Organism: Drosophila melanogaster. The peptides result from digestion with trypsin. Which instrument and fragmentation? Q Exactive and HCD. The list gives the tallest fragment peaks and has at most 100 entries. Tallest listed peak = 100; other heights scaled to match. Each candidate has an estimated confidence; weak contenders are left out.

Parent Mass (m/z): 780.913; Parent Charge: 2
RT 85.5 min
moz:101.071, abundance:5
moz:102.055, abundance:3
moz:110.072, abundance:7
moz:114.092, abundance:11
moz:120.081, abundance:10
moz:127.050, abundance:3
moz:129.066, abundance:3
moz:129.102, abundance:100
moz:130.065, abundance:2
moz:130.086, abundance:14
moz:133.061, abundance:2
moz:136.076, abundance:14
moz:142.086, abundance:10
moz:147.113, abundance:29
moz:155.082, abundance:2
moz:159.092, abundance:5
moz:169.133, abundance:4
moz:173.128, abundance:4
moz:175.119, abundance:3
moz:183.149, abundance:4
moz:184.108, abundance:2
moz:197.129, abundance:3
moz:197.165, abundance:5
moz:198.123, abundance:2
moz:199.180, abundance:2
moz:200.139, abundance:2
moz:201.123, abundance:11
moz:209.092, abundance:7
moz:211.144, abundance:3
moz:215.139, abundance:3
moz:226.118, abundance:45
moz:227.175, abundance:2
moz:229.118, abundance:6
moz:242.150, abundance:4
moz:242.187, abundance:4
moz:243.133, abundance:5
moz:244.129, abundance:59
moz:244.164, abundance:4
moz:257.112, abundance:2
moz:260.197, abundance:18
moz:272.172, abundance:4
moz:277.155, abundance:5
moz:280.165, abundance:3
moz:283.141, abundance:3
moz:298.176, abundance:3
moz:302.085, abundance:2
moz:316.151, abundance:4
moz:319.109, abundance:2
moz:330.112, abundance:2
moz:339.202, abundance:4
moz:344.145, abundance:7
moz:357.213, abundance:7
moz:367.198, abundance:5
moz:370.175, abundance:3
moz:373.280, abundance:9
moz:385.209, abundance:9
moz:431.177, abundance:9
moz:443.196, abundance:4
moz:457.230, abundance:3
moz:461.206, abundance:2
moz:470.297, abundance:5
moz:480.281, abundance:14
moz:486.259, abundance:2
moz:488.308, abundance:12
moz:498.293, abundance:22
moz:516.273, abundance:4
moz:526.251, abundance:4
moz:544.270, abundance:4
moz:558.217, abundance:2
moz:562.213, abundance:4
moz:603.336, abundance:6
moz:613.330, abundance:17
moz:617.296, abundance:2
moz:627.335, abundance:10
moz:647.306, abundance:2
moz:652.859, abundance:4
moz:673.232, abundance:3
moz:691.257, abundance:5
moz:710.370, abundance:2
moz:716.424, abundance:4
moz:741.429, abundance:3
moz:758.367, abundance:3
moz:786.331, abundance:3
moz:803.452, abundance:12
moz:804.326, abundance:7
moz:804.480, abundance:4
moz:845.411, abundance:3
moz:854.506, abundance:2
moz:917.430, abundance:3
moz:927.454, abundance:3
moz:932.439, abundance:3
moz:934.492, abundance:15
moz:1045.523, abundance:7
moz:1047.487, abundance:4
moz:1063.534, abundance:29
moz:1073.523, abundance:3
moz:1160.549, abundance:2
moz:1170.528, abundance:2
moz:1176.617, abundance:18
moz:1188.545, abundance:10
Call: (ac)-VDKIEMSLDDIIK (confidence 99%)
Backbone bonds with an ion: 12 of 12; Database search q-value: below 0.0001; Taxon: Drosophila melanogaster; Precursor neutral mass: 1559.811 Da
Peak assignments: 147.113 is y1 | 260.197 is y2 | 373.280 is y3 | 488.308 is y4 | 603.336 is y5 | 716.424 is y6 | 803.452 is y7 | 934.492 is y8 | 1063.534 is y9 | 1176.617 is y10 | 652.859 is y11++ | 710.370 is y12++ | 142.086 is b1 | 257.112 is b2 | 385.209 is b3 | 498.293 is b4 | 627.335 is b5 | 845.411 is b7 | 1073.523 is b9 | 1188.545 is b10 | 129.102 is y1-H2O | 130.086 is y1-NH3 | 242.187 is y2-H2O | 470.297 is y4-H2O | 1045.523 is y9-H2O | 367.198 is b3-H2O | 480.281 is b4-H2O | 1170.528 is b10-H2O | 114.092 is a1 | 229.118 is a2 | 357.213 is a3 | 1160.549 is a10 | 316.151 is internal SLD | 344.145 is internal LDD | 431.177 is internal SLDD | 457.230 is internal LDDI | 461.206 is internal IEMS | 486.259 is internal DKIE | 102.055 is E immonium